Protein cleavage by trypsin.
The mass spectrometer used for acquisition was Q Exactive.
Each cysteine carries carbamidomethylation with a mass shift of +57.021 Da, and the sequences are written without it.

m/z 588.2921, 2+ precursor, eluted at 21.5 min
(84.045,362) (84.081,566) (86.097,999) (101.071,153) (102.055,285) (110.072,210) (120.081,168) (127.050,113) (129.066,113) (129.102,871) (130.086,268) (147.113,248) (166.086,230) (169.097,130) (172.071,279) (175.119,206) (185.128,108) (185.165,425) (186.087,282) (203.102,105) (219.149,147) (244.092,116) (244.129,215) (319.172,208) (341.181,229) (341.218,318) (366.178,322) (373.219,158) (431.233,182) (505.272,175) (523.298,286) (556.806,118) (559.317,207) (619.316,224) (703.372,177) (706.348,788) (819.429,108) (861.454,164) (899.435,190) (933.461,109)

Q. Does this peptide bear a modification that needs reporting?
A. None.

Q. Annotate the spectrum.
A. immonium L/I at 86.097 | y7 at 706.348 | b2 at 172.071 | y6 at 619.316 | int(VSG) at 244.129 | y3 at 319.172 | y1 at 175.119 | y5 at 505.272 | y8 at 819.429

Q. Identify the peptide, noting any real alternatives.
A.
1) GNANLSNSVSGR (confidence 99%)